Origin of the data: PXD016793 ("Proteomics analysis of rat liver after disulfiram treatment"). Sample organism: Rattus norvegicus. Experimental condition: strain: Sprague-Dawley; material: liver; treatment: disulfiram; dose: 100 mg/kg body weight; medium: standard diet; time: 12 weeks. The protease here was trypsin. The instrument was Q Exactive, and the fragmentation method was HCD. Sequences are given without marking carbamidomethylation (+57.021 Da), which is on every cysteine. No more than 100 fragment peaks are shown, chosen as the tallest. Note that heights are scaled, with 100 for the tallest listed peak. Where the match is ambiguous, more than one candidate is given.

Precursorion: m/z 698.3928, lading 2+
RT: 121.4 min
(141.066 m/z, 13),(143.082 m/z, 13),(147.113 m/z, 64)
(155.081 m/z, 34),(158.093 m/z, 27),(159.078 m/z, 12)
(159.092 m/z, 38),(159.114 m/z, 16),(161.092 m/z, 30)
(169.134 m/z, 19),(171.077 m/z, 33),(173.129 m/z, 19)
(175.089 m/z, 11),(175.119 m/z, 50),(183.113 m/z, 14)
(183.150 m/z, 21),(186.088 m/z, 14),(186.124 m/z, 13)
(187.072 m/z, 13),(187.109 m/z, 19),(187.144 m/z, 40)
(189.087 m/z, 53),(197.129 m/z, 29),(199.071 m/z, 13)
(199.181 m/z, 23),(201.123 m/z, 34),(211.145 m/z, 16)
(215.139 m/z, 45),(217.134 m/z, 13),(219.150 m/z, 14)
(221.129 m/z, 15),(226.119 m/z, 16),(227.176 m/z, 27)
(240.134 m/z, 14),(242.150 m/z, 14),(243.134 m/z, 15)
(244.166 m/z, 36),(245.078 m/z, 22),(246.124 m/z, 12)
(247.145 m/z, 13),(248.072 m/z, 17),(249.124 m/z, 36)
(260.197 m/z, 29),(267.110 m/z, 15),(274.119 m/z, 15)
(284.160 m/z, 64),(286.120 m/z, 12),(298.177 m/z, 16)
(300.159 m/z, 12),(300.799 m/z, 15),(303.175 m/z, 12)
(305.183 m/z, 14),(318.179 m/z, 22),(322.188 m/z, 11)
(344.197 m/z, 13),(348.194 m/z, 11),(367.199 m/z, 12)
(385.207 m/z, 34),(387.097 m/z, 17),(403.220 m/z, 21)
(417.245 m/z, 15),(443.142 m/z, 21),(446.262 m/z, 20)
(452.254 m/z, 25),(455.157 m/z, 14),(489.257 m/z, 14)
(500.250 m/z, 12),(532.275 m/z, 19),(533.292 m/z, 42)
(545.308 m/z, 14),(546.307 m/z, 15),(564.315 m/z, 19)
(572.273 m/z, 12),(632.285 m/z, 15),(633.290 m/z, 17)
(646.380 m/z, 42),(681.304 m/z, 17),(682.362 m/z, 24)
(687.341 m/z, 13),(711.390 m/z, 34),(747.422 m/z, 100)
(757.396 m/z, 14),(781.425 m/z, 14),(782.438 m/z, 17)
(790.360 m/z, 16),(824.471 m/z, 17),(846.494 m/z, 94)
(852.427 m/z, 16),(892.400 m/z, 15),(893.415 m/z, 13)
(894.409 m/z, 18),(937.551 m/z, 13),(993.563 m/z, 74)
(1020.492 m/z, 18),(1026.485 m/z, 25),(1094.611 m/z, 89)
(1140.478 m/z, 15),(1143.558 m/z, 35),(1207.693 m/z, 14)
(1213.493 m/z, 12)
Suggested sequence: STLTFVTLSGELK 99%
PTMs: none; Elemental formula: C63H106N14O21; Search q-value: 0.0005; Measured neutral mass: 1394.771 Da
Fragment ions: 147.113 [y_1] | 161.092 [a_2] | 171.077 [b_2-H2O] | 189.087 [b_2] | 260.197 [y_2] | 284.160 [b_3-H2O] | 348.194 [int TFV] | 385.207 [b_4-H2O] | 403.220 [b_4] | 446.262 [y_4] | 532.275 [b_5-H2O] | 533.292 [y_5] | 646.380 [y_6] | 747.422 [y_7] | 846.494 [y_8] | 993.563 [y_9] | 1094.611 [y_10] | 1207.693 [y_11]